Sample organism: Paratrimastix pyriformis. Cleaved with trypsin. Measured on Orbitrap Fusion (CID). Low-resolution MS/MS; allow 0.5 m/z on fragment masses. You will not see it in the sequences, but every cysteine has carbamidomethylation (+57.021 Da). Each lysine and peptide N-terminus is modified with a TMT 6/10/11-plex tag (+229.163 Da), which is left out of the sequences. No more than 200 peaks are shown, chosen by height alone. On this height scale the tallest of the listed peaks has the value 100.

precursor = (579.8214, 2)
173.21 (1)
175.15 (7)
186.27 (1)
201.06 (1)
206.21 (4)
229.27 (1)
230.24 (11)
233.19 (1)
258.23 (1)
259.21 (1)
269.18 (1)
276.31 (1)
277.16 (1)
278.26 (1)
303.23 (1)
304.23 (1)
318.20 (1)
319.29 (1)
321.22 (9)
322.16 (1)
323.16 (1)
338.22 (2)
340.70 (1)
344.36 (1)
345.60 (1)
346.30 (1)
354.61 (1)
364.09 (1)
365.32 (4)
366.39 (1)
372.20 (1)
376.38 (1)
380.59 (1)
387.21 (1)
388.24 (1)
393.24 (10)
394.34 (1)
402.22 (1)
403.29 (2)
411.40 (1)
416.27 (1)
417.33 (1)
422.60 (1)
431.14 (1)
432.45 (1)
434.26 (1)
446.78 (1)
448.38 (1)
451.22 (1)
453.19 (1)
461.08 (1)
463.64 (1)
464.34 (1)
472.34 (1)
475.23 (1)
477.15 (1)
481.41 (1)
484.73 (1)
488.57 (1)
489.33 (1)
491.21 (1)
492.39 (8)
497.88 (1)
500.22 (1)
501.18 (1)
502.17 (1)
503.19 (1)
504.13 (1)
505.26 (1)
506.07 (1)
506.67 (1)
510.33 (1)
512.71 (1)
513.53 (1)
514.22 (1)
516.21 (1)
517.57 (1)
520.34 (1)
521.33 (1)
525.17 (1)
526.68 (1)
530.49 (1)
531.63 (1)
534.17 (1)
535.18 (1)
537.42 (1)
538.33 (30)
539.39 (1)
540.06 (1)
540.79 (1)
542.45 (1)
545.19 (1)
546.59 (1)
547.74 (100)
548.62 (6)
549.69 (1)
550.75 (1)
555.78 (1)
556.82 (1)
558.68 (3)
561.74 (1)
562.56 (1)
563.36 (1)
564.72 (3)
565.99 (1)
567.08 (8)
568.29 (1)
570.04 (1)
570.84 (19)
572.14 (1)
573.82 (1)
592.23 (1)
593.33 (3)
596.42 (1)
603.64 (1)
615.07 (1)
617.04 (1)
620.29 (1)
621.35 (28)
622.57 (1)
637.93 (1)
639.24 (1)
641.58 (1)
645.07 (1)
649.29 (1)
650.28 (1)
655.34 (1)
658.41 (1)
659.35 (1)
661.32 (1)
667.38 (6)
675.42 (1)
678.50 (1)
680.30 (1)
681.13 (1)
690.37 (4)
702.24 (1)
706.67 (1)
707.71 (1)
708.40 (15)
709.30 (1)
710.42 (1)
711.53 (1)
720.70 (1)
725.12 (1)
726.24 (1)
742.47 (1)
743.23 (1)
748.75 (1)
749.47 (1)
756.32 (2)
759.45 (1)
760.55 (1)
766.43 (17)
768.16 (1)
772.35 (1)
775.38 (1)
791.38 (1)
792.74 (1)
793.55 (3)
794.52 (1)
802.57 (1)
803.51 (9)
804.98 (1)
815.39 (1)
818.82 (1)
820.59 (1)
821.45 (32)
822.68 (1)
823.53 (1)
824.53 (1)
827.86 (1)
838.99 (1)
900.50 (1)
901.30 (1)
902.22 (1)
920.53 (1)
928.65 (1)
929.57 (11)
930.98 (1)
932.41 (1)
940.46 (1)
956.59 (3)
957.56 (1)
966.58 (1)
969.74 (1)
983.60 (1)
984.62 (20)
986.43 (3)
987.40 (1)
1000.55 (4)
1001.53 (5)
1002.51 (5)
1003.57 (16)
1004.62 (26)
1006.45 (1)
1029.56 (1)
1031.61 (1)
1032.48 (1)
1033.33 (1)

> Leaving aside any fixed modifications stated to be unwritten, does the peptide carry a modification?
Negative.

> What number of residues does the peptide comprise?
7 residues long.

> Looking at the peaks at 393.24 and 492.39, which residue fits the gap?
Between the peaks lies a gap of 99.15, matching valine (V), for which the residue mass is 99.07.

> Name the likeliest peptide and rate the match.
YVESLYR (secure, 99%)

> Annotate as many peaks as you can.
y1 175.15 | y2-NH3 321.22 | a1 365.32 | b1 393.24 | b1 isotope 394.34 | b2 492.39 | y4 538.33 | y4 isotope 539.39 | precursor-H2O++ 570.84 | a3 593.33 | b3 621.35 | y5 667.38 | b4-H2O 690.37 | b4 708.40 | b4 isotope 709.30 | y6 766.43 | a5 793.55 | b5-H2O 803.51 | b5 821.45 | a6 956.59 | b6 984.62

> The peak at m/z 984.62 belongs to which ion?
m/z 984.62 is labelled b6, which refers to the first 6 residues (YVESLY), charge 1+.